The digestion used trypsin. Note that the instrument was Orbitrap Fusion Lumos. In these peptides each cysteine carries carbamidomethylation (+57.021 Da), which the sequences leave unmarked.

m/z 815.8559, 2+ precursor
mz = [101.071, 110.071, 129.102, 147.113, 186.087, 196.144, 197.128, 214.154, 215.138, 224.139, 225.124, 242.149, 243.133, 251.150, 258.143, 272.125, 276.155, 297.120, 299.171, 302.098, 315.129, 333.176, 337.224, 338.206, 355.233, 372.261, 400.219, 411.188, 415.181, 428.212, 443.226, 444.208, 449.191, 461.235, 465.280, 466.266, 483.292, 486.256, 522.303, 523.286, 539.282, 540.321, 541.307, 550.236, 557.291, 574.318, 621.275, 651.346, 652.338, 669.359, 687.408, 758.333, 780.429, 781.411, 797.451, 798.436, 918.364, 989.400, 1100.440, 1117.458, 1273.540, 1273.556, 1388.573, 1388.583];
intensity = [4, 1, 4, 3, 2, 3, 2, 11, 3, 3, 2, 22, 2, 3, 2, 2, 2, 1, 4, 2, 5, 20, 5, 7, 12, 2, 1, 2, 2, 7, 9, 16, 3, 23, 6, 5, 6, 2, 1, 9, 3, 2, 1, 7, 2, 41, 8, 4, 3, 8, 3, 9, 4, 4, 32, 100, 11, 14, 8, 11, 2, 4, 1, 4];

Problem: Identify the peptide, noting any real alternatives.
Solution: LEDGVQACHATGCGR, probability 99%

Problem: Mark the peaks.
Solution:
- immonium Q, 101.071
- immonium H, 110.071
- a2, 215.138
- b2-18, 225.124
- b2, 243.133
- b4, 415.181
- y4, 449.191
- y5, 550.236
- y6, 621.275
- y7, 758.333
- y8, 918.364
- y9, 989.400
- y10-17, 1100.440
- y10, 1117.458
- y12, 1273.556
- y13, 1388.583